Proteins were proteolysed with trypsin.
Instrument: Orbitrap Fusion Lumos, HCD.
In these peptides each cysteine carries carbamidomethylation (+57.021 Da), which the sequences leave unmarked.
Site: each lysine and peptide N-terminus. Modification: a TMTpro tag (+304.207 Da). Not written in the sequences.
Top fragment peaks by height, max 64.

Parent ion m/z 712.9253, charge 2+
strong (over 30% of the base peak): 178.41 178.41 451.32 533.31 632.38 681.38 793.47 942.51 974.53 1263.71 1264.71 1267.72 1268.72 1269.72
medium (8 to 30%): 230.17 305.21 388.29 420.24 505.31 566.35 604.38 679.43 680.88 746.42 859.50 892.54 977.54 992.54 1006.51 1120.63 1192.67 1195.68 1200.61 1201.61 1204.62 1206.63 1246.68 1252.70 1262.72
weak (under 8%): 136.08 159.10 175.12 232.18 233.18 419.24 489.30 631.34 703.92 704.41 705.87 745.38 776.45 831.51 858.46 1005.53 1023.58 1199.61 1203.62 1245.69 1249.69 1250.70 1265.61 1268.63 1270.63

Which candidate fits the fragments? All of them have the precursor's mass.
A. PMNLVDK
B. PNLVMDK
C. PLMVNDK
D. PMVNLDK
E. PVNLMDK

D, namely PMVNLDK.

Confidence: near certain, 99%
Fragment assignments: {"305.21": "whole tag", "451.32": "y1", "505.31": "a2", "533.31": "b2", "566.35": "y2", "604.38": "a3", "632.38": "b3", "679.43": "y3", "703.92": "precursor-H2O²⁺", "704.41": "precursor-NH3²⁺", "746.42": "b4", "776.45": "y4-NH3", "793.47": "y4", "831.51": "a5", "859.50": "b5", "892.54": "y5", "974.53": "b6", "1023.58": "y6"}